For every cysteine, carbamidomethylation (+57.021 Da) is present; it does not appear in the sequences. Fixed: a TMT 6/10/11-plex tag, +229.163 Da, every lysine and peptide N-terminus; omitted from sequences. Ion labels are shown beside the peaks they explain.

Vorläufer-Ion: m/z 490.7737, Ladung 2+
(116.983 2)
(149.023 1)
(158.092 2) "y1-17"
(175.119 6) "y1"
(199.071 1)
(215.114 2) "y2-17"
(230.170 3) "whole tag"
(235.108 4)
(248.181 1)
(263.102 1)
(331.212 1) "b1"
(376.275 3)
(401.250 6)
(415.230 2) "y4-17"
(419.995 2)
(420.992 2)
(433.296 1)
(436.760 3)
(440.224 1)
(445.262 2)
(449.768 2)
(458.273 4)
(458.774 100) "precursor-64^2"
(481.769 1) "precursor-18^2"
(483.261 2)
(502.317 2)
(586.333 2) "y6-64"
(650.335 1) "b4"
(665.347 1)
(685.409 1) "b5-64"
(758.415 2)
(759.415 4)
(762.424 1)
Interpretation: TAM[Oxidation]TVGR [fair, 65%]
Precursor neutral mass: 979.533 Da

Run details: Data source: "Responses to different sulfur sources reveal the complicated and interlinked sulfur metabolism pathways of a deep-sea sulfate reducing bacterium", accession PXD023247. This one is from Oceanidesulfovibrio marinus. The sample: run type: fraction series; strain: CS1; material: cells. The protein sample was treated with trypsin for digestion. Instrument = Q Exactive Plus; fragmentation = HCD.